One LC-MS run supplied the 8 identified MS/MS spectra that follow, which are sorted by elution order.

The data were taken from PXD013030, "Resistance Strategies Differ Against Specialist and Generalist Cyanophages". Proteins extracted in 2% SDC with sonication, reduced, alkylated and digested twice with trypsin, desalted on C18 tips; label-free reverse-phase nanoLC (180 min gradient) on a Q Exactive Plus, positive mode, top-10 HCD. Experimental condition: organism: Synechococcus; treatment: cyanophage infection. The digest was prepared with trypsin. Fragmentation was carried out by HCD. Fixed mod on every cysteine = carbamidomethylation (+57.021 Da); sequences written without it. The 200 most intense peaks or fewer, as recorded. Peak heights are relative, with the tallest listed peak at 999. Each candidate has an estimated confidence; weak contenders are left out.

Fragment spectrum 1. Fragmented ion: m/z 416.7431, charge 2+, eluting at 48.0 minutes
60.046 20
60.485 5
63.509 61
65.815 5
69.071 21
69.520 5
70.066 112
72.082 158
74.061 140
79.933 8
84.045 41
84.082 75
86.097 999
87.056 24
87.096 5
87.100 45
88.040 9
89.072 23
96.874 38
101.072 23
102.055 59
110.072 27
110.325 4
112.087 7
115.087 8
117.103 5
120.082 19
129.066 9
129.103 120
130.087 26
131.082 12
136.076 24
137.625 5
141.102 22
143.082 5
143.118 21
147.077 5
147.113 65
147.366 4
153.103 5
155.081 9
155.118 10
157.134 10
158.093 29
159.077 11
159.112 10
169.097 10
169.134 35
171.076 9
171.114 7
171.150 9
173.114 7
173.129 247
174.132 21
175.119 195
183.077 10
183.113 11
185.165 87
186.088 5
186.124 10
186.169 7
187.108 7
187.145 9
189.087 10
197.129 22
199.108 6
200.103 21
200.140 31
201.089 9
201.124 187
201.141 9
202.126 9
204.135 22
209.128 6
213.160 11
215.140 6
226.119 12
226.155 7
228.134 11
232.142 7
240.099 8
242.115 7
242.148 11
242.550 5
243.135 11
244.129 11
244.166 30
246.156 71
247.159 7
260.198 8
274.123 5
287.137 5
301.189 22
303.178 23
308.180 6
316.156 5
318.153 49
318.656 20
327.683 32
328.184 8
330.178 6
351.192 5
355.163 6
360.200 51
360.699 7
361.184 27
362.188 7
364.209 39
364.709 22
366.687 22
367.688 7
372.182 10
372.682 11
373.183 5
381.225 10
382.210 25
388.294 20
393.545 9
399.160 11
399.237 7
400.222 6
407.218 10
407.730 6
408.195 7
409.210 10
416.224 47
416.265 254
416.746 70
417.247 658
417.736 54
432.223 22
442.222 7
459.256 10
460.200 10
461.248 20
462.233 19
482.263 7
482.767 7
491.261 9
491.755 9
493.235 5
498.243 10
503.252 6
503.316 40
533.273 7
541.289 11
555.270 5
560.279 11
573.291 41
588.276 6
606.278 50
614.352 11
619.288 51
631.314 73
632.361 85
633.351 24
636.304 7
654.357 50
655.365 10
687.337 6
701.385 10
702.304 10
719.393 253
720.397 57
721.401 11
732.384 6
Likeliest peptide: ISEDKLK
Est. probability: 99%
Peak assignments: {"86.097": "L/I immonium", "719.393": "y6", "173.129": "a2", "201.124": "b2", "129.103": "y1-H2O", "632.361": "y5", "84.082": "K-NH3 immonium", "416.746": "prec++", "147.113": "y1", "102.055": "E immonium", "720.397": "y6 13C", "360.200": "y6++", "87.100": "L/I immonium 13C", "573.291": "b5", "84.045": "E-H2O immonium", "503.316": "y4", "130.087": "y1-NH3", "174.132": "a2 13C", "60.046": "S immonium", "388.294": "y3", "721.401": "y6 13C2", "614.352": "y5-H2O", "183.113": "b2-H2O", "244.129": "internal DK", "460.200": "internal SEDK", "701.385": "y6-H2O", "202.126": "b2 13C", "88.040": "D immonium", "260.198": "y2", "360.699": "y6++ 13C", "351.192": "y6-H2O++"}

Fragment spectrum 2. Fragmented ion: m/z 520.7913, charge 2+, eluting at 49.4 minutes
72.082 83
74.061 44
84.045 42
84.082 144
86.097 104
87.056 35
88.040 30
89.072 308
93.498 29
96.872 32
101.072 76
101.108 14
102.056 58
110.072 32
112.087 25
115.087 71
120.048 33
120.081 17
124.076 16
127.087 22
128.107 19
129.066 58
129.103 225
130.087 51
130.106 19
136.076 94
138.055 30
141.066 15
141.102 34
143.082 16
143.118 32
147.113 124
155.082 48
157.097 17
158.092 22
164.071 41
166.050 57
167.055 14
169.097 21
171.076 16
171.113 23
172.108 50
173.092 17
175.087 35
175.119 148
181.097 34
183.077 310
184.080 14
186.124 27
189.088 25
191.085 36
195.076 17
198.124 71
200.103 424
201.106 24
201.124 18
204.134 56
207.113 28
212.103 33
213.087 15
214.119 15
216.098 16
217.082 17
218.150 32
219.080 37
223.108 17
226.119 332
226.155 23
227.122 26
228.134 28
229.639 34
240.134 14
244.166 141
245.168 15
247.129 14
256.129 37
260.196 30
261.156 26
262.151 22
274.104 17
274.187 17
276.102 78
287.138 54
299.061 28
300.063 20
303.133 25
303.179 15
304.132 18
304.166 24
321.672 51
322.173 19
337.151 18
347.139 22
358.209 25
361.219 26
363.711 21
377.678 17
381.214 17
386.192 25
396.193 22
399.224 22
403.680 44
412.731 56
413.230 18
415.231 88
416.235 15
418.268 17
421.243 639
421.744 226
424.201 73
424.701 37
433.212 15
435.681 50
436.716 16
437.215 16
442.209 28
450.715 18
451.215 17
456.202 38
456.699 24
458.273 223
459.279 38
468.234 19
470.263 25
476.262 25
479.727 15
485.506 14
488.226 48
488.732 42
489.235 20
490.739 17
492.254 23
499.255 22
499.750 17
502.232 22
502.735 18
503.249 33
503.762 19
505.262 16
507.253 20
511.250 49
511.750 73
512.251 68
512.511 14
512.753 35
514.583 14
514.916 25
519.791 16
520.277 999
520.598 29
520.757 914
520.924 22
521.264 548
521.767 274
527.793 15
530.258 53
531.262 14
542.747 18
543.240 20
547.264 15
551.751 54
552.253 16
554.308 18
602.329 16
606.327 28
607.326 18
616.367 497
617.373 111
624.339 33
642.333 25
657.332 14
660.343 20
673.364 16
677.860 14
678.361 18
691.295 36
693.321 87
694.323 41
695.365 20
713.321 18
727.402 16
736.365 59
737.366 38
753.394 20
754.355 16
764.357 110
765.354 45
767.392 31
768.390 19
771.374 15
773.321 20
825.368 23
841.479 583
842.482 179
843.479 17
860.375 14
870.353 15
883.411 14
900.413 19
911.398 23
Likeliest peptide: AQPQPTTVAK
Est. probability: 85%
Competing matches: something unlisted 15%
Peak assignments: {"421.243": "y8++", "841.479": "y8", "616.367": "y6", "200.103": "b2", "183.077": "b2-NH3", "421.744": "y8++ 13C", "129.103": "y1-H2O", "842.482": "y8 13C", "84.082": "K-NH3 immonium", "147.113": "y1", "617.373": "y6 13C", "72.082": "V immonium", "101.072": "Q immonium", "412.731": "y8-NH3++", "130.087": "y1-NH3", "172.108": "a2", "74.061": "T immonium", "84.045": "Q-NH3 immonium", "624.339": "internal PQPTTV", "218.150": "y2", "476.262": "y9-H2O++", "470.263": "internal PTTVA", "201.106": "b2 13C", "399.224": "internal PTTV", "363.711": "y7-H2O++", "130.106": "y1-H2O 13C", "413.230": "y8-NH3++ 13C", "201.124": "y2-NH3", "843.479": "y8 13C2", "418.268": "y4", "727.402": "y7-NH3", "101.108": "K immonium", "184.080": "b2-NH3 13C"}
Likely interfering peptide: GVGLDGEHQK, 2+, precursor 520.26. Ions: b2 157.097, b3 214.119, b6 499.255, y6 713.321, b8 765.354

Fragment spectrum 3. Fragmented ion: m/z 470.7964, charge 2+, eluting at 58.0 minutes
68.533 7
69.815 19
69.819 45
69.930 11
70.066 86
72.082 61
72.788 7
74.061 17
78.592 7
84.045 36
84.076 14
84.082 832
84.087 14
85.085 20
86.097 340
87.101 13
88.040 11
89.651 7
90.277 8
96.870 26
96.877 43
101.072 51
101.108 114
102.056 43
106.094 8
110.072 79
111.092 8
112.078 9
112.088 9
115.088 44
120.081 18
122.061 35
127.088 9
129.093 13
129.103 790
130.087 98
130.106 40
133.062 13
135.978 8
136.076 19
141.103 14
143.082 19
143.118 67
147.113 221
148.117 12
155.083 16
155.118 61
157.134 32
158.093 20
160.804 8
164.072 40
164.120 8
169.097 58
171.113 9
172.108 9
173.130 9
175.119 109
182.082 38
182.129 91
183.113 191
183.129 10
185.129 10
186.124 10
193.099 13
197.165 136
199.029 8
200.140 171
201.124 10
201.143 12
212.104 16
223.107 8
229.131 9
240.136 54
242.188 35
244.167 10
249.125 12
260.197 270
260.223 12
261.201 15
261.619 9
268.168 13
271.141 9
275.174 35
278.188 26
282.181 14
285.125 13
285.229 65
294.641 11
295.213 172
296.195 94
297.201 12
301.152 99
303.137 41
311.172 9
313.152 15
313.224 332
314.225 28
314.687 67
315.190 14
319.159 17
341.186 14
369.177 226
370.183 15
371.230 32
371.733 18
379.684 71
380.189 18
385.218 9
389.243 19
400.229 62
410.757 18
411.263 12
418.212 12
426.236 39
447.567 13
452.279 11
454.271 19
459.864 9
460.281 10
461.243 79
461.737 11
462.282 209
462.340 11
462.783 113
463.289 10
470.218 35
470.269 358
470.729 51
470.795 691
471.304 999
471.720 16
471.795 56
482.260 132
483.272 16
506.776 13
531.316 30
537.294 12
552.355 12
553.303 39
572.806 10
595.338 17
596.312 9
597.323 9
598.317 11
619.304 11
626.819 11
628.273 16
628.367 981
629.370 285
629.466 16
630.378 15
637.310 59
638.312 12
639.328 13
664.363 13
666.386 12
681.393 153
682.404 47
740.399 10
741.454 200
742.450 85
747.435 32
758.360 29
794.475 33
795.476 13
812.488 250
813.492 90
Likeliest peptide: KAIPAAEIK
Est. probability: 99%
Peak assignments: {"628.367": "y6", "84.082": "K-NH3 immonium", "129.103": "y1-H2O", "470.795": "prec++", "86.097": "L/I immonium", "313.224": "b3", "629.370": "y6 13C", "260.197": "y2", "812.488": "y8", "369.177": "internal PAAE", "147.113": "y1", "462.282": "prec-NH3++", "741.454": "y7", "183.113": "b2-NH3", "295.213": "b3-H2O", "200.140": "b2", "681.393": "b7", "482.260": "internal PAAEI", "101.108": "a1", "462.783": "prec-NH3++ 13C", "130.087": "y1-NH3", "296.195": "b3-NH3", "182.129": "b2-H2O", "813.492": "y8 13C", "70.066": "P immonium", "742.450": "y7 13C", "314.687": "y6++", "285.229": "a3", "169.097": "internal PA", "240.136": "internal PAA", "115.088": "internal AA-CO", "102.056": "E immonium", "130.106": "y1-H2O 13C", "84.045": "E-H2O immonium", "242.188": "y2-H2O", "794.475": "b8", "157.134": "internal AI-CO", "371.230": "y7++", "531.316": "y5", "314.225": "b3 13C", "85.085": "K-NH3 immonium 13C", "389.243": "y3", "143.082": "internal AA", "371.733": "y7++ 13C", "630.378": "y6 13C2", "261.201": "y2 13C", "370.183": "internal PAAE 13C", "141.103": "internal PA-CO", "315.190": "y6++ 13C", "282.181": "internal AIP", "664.363": "b7-NH3", "268.168": "b6-NH3++", "795.476": "b8 13C", "87.101": "L/I immonium 13C", "552.355": "b6", "201.143": "b2 13C", "148.117": "y1 13C", "297.201": "b3-NH3 13C", "185.129": "internal AI", "460.281": "y4", "463.289": "prec-NH3++ 13C2"}

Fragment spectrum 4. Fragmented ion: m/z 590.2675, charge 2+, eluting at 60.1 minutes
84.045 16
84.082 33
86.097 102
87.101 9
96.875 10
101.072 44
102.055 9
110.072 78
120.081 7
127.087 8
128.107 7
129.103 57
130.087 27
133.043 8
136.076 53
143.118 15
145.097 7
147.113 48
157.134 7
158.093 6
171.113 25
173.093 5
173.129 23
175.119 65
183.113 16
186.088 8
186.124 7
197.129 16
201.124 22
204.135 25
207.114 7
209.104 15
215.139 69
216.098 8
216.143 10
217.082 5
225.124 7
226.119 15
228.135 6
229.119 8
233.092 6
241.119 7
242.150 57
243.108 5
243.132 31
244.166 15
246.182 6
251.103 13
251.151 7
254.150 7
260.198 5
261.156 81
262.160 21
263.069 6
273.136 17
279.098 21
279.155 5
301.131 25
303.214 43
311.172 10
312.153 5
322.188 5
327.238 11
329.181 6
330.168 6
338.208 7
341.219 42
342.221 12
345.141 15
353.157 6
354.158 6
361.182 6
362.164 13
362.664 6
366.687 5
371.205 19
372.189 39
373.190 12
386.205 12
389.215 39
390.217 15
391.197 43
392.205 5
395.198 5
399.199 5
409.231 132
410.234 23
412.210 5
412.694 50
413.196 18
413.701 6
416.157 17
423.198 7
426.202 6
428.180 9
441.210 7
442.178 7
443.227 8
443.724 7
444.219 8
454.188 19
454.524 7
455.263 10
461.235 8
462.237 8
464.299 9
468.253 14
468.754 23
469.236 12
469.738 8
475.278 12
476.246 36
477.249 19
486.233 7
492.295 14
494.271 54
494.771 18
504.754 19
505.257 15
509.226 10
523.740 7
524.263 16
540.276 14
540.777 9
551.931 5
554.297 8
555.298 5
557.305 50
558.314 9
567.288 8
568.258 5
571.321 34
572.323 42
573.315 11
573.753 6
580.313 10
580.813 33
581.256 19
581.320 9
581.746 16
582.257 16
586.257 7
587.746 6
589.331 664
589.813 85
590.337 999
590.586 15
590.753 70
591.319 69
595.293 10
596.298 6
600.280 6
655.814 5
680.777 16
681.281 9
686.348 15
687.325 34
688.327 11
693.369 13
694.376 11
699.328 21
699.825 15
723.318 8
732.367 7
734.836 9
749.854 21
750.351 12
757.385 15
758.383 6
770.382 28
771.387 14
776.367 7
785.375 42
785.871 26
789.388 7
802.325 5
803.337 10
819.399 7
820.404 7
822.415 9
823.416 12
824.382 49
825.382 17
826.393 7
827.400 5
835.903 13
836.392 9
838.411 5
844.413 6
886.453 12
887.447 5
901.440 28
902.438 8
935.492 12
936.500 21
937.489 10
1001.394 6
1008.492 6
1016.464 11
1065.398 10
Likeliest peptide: YDGSAEPVADR
Est. probability: 90%
Peak assignments: {"175.119": "y1", "136.076": "Y immonium", "557.305": "y5", "901.440": "y9", "279.098": "b2", "84.045": "E-H2O immonium", "686.348": "y6", "757.385": "y7", "540.276": "y5-NH3", "251.103": "a2", "1016.464": "y10", "102.055": "E immonium", "443.227": "y4-NH3", "902.438": "y9 13C", "844.413": "y8", "361.182": "y3", "758.383": "y7 13C", "158.093": "y1-NH3", "279.155": "y5++"}
Likely interfering peptide: EILETHNPPK, 2+, precursor 589.31. Ions: y1 147.113, b2 243.132, y2 244.166, y3 341.219, y4 455.263, y6 693.369, y7 822.415, y8 935.492

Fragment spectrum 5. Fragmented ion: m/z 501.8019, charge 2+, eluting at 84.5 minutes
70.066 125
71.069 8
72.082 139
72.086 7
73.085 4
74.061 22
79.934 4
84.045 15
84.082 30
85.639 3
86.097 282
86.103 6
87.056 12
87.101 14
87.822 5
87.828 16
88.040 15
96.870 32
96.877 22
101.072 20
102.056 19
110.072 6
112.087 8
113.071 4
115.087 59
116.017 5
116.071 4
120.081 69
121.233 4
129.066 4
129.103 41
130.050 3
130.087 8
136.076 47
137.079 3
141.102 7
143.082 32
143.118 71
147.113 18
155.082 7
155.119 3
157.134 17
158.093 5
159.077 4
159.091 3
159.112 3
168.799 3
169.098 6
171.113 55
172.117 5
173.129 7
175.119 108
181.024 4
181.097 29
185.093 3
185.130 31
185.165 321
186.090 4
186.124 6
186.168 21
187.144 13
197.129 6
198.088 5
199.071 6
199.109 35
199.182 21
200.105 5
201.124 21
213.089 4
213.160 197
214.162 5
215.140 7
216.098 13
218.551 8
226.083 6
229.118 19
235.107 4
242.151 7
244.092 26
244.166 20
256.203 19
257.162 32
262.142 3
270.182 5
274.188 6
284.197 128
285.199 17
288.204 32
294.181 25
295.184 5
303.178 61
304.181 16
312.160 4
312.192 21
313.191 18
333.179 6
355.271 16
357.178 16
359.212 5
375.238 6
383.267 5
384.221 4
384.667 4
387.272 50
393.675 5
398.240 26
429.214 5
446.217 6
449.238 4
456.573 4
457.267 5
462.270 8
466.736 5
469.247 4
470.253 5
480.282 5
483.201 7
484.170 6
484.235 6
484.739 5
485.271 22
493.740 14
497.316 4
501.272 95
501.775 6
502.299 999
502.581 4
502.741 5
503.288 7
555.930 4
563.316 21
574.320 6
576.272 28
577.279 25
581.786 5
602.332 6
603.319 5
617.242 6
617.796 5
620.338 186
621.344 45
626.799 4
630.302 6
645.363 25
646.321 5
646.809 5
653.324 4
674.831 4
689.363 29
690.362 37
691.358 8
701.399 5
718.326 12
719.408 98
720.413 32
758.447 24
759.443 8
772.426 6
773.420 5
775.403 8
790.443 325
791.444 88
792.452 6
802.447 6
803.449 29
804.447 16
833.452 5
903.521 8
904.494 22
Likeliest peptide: VIAVGTTSVR
Est. probability: 99%
Peak assignments: {"790.443": "y8", "185.165": "a2", "86.097": "L/I immonium", "213.160": "b2", "620.338": "y6", "72.082": "V immonium", "284.197": "b3", "175.119": "y1", "719.408": "y7", "791.444": "y8 13C", "143.118": "internal AV-CO", "171.113": "internal AV", "621.344": "y6 13C", "257.162": "y2-NH3", "720.413": "y7 13C", "185.130": "internal IA", "74.061": "T immonium", "186.168": "a2 13C", "563.316": "y5", "256.203": "a3", "285.199": "b3 13C", "157.134": "internal IA-CO", "355.271": "a4", "87.101": "L/I immonium 13C", "462.270": "y4", "903.521": "y9", "112.087": "R-NH3 immonium", "274.188": "y2", "602.332": "y6-H2O", "792.452": "y8 13C2", "772.426": "y8-H2O", "172.117": "internal AV 13C", "214.162": "b2 13C", "158.093": "y1-NH3", "383.267": "b4", "701.399": "y7-H2O", "159.077": "internal GT", "73.085": "V immonium 13C"}

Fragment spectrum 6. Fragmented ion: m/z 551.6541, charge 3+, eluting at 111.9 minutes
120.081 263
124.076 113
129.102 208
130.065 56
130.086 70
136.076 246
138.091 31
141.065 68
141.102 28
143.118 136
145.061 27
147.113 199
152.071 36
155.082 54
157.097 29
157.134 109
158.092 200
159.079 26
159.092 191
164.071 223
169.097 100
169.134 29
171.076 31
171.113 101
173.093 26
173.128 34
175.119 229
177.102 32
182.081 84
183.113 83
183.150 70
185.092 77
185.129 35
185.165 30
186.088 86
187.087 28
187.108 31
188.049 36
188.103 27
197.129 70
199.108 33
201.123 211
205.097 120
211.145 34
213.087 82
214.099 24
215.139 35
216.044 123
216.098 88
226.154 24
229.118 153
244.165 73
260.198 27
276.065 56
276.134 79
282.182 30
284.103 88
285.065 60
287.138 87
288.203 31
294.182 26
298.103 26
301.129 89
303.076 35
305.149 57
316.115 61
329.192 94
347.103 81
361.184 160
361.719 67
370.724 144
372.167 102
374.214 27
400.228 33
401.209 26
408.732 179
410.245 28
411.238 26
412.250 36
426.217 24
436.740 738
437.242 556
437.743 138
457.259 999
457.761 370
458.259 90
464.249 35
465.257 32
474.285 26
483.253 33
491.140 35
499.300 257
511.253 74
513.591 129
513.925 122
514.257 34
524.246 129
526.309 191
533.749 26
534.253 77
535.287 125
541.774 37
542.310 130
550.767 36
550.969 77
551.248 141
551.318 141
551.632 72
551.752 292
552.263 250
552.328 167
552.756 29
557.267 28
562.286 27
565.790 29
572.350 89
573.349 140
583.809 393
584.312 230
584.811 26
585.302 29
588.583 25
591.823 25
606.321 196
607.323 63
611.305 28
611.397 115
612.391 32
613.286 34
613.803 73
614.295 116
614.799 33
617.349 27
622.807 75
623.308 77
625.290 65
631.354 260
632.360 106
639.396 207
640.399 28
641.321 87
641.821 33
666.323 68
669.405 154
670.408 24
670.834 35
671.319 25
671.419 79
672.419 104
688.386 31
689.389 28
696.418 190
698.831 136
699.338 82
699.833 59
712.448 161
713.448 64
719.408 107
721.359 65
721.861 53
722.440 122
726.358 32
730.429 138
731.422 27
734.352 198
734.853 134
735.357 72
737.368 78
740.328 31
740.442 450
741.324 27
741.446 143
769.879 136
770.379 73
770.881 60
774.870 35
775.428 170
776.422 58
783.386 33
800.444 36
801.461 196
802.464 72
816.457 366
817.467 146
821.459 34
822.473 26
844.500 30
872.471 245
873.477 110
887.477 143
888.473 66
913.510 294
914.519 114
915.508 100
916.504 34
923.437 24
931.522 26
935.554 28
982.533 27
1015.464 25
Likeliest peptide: RLAAGGITPPIAATTSR
Est. probability: 99%
Peak assignments: {"457.259": "y9++", "740.442": "b8", "457.761": "y9++ 13C", "816.457": "y8", "913.510": "y9", "175.119": "y1", "639.396": "b7", "158.092": "y1-NH3", "606.321": "y6", "526.309": "b6", "408.732": "y8++", "712.448": "a8", "817.467": "y8 13C", "370.724": "b8++", "741.446": "b8 13C", "551.318": "internal PPIAAT", "535.287": "y5", "722.440": "b8-H2O", "611.397": "a7", "914.519": "y9 13C", "719.408": "y7", "458.259": "y9++ 13C2", "186.088": "internal AGG", "361.719": "b8-H2O++", "713.448": "a8 13C", "607.323": "y6 13C", "464.249": "y4", "282.182": "internal PIA", "410.245": "b9-H2O++", "640.399": "b7 13C"}

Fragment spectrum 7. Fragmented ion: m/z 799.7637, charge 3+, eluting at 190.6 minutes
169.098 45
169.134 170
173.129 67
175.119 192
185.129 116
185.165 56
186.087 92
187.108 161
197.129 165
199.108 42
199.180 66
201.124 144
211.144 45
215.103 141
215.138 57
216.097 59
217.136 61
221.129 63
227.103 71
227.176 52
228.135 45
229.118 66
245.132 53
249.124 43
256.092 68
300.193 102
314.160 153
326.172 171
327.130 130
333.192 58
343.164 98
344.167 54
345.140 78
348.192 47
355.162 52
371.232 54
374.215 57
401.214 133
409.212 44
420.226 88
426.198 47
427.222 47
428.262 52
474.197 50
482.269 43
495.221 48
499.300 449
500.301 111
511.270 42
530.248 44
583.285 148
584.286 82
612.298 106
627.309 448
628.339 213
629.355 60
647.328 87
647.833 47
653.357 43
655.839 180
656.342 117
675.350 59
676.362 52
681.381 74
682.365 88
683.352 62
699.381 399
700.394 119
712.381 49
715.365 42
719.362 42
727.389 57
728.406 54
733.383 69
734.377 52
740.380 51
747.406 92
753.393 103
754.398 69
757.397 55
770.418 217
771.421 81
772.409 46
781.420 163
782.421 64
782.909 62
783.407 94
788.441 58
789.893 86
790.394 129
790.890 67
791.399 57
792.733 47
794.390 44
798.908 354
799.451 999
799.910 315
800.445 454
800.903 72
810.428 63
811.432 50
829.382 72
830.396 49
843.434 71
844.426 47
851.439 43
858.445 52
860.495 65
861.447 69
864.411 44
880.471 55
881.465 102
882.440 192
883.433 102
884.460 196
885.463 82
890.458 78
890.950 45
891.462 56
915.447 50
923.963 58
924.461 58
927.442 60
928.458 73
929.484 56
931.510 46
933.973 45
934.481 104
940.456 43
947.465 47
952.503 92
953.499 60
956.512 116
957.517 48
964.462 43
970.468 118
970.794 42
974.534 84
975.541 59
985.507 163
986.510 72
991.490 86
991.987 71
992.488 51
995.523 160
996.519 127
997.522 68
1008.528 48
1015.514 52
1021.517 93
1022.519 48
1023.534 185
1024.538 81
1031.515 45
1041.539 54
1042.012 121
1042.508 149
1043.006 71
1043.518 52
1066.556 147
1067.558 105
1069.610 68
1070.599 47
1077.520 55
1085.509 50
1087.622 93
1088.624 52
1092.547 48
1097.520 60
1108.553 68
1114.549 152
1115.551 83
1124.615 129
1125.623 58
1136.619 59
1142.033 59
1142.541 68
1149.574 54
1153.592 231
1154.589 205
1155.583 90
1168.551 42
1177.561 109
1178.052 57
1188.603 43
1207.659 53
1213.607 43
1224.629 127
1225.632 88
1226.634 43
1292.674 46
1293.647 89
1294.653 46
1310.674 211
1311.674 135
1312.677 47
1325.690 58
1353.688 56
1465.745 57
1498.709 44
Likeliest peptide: SVLAQQSFLLPVETNAAEPINR
Est. probability: 99%
Peak assignments: {"499.300": "y4", "699.381": "y6", "770.418": "y7", "628.339": "y5", "1310.674": "y12", "884.460": "y8", "175.119": "y1", "655.839": "y12++", "326.172": "internal PVE", "985.507": "y9", "187.108": "b2", "1114.549": "y10", "1311.674": "y12 13C", "327.130": "internal ETN-H2O", "656.342": "y12++ 13C", "956.512": "b9-H2O", "500.301": "y4 13C", "612.298": "internal PVETNA", "753.393": "y7-NH3", "300.193": "b3", "1087.622": "b10", "1293.647": "y12-NH3", "647.328": "y12-NH3++", "974.534": "b9", "1115.551": "y10 13C", "885.463": "y8 13C", "771.421": "y7 13C", "345.140": "internal ETN", "986.510": "y9 13C", "843.434": "b8-H2O", "754.398": "y7-NH3 13C", "861.447": "b8", "1069.610": "b10-H2O", "1097.520": "y10-NH3", "975.541": "b9 13C", "371.232": "b4", "1088.624": "b10 13C", "712.381": "y13++", "957.517": "b9-H2O 13C", "1312.677": "y12 13C2", "1070.599": "b10-NH3", "348.192": "internal SFL", "427.222": "internal PVET", "844.426": "b8-NH3", "647.833": "y12-NH3++ 13C", "1292.674": "y12-H2O", "1294.653": "y12-NH3 13C", "169.098": "b2-H2O", "1213.607": "y11"}

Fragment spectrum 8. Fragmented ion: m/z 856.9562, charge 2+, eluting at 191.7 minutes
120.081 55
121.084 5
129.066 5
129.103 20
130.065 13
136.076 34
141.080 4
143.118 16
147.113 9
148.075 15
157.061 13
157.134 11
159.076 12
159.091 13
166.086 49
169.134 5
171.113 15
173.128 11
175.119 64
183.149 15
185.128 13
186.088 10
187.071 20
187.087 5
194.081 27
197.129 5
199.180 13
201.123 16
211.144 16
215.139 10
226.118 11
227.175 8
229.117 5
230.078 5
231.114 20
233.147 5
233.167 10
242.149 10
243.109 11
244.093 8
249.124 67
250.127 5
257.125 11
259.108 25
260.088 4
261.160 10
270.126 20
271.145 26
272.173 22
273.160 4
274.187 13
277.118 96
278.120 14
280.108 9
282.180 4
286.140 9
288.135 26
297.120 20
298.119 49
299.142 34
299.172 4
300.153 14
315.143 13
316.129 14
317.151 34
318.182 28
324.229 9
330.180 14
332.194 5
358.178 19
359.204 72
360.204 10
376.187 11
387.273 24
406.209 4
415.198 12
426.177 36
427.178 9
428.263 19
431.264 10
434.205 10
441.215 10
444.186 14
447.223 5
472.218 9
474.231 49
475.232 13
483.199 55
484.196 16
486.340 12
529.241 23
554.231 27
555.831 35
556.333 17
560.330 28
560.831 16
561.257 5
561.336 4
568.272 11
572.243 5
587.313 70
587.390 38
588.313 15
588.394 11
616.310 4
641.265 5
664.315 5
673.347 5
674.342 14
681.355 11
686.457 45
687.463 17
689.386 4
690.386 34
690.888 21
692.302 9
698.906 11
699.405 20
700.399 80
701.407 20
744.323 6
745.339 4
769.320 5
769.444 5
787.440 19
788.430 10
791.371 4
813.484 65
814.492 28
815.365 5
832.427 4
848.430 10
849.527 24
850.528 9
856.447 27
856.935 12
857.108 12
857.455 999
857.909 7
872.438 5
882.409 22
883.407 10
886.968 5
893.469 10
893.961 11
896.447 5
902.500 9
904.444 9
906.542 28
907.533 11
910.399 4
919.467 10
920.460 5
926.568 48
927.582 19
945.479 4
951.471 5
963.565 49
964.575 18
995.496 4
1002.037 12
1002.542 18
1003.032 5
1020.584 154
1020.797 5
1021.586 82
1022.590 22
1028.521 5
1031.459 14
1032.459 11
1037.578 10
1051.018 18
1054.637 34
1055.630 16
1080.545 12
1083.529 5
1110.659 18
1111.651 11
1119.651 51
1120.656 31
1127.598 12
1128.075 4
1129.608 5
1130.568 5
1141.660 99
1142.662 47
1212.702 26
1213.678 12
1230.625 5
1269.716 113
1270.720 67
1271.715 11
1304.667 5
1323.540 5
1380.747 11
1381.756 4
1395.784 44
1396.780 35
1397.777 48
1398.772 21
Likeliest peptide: EWQGASQLLLLDSPR
Est. probability: 99%
Peak assignments: {"1269.716": "y12", "1141.660": "y10", "700.399": "y6", "359.204": "y3", "587.313": "y5", "1270.720": "y12 13C", "813.484": "y7", "175.119": "y1", "483.199": "b4-H2O", "298.119": "b2-H2O", "474.231": "y4", "1397.777": "y13", "926.568": "y8", "1142.662": "y10 13C", "426.177": "b3-H2O", "690.386": "y13-H2O++", "1054.637": "y9", "814.492": "y7 13C", "554.231": "b5-H2O", "1212.702": "y11", "288.135": "a2", "882.409": "b8-H2O", "272.173": "y2", "1398.772": "y13 13C", "690.888": "y13-H2O++ 13C", "701.407": "y6 13C", "588.313": "y5 13C", "444.186": "b3", "316.129": "b2", "475.232": "y4 13C", "159.091": "W immonium", "1380.747": "y13-NH3", "257.125": "internal QGA", "1271.715": "y12 13C2", "883.407": "b8-H2O 13C", "360.204": "y3 13C", "427.178": "b3-H2O 13C", "641.265": "b6-H2O", "572.243": "b5", "995.496": "b9-H2O", "1381.756": "y13-NH3 13C"}